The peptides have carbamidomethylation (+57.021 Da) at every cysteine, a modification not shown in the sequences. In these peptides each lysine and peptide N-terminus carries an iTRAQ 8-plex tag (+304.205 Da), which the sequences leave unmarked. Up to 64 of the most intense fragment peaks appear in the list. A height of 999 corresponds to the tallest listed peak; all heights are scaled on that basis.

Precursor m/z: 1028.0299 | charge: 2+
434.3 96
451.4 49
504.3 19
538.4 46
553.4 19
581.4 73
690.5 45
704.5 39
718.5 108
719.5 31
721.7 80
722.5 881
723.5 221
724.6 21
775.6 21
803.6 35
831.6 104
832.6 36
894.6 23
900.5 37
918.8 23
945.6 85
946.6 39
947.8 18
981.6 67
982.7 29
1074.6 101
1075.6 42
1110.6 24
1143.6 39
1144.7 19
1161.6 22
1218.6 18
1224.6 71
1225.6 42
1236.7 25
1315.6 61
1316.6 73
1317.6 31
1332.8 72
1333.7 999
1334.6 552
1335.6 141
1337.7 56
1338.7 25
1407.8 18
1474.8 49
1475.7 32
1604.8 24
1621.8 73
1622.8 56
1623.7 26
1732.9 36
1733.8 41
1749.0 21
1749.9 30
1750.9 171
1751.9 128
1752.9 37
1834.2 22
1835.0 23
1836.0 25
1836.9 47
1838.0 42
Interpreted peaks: {"451.4": "y1", "538.4": "y2", "722.5": "y4", "894.6": "y6", "981.6": "y7", "1110.6": "y8", "1224.6": "y9", "1337.7": "y10", "1474.8": "y11", "1621.8": "y12", "434.3": "b1", "581.4": "b2", "718.5": "b3", "831.6": "b4", "945.6": "b5", "1074.6": "b6", "1161.6": "b7", "1218.6": "b8", "1333.7": "b9", "1604.8": "b12", "704.5": "y4-H2O", "1143.6": "b7-H2O", "1315.6": "b9-H2O", "1316.6": "b9-NH3", "553.4": "a2", "690.5": "a3", "803.6": "a4", "719.5": "b3 iso1", "723.5": "y4 iso1", "832.6": "b4 iso1", "946.6": "b5 iso1", "982.7": "y7 iso1", "1075.6": "b6 iso1", "1225.6": "y9 iso1", "1317.6": "b9-NH3 iso1", "1334.6": "b9 iso1", "1338.7": "y10 iso1", "1475.7": "y11 iso1", "1622.8": "y12 iso1"}
Best hit: EFHLNESGDPSSK
Reliability: 99%
Alternatives: -
Mass error: -3.8 ppm
Matched intensity: 79%
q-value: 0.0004
Observed mass: 2054.045 Da

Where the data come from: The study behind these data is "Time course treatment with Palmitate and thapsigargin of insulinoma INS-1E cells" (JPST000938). Organism of origin: Rattus rattus. Sample conditions: material: INS-1E insulinoma cells; strain: INS-1E. The digesting enzyme was trypsin. The fragmentation method was CID, and the measurements were made on LTQ Orbitrap Velos. Low-resolution MS/MS; allow 0.5 m/z on fragment masses.